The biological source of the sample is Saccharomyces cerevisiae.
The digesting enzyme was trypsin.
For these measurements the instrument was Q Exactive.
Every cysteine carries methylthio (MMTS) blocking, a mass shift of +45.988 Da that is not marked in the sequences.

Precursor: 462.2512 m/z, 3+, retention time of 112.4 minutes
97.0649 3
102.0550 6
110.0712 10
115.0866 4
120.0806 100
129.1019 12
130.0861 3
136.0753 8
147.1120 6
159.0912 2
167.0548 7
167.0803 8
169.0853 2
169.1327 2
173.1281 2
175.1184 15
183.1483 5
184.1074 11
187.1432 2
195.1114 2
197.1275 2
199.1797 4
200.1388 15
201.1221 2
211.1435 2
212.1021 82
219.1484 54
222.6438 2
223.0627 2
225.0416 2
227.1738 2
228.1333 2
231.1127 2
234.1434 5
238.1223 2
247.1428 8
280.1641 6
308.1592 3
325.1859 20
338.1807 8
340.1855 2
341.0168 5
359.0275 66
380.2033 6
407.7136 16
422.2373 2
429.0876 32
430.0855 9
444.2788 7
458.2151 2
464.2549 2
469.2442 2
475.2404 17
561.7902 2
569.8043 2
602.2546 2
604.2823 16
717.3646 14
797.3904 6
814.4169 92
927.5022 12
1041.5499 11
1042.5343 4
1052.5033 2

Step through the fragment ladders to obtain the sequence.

The precursor's neutral mass is 1383.732 Da, given m/z 462.2512 and charge 3+.

y series (read from the C-terminus; start 19.018, water plus a proton):
y1 175.1184: +156.1006 = R
y2 338.1807: +163.0623 = Y
y3 475.2404: +137.0597 = H
y4 604.2823: +129.0419 = E
y5 717.3646: +113.0823 = L/I
y6 814.4169: +97.0523 = P
y7 927.5022: +113.0853 = L/I
y8 1041.5499: +114.0477 = N
Last y -> MH+ (whole peptide): 343.19 = an unassigned stretch

That gives (343.19 Da)NLPLEHYR; these steps do not settle the rest. I and L are not distinguished.

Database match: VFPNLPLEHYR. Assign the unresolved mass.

343.19 Da is VFP, whose residues add up to 343.190.
Peptide mass: 1383.730 Da (calculated).

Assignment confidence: high
Fragment ions:
m/z 102.0550: Imm-E
m/z 110.0712: Imm-H
m/z 120.0806: Imm-F
m/z 136.0753: Imm-Y
m/z 175.1184: y1
m/z 183.1483: int(LP-CO)
m/z 184.1074: int(PN-CO)
m/z 200.1388: int(NL-CO)
m/z 211.1435: int(LP)
m/z 212.1021: int(PN)
m/z 219.1484: a2
m/z 228.1333: int(NL)
m/z 238.1223: y3++
m/z 247.1428: b2
m/z 325.1859: int(PNL)
m/z 338.1807: y2
m/z 340.1855: int(PLE)
m/z 380.2033: y9+++
m/z 407.7136: y6++
m/z 422.2373: int(PNLP)
m/z 458.2151: y3-NH3
m/z 464.2549: y7++
m/z 475.2404: y3
m/z 569.8043: y9++
m/z 604.2823: y4
m/z 717.3646: y5
m/z 797.3904: y6-NH3
m/z 814.4169: y6
m/z 927.5022: y7
m/z 1041.5499: y8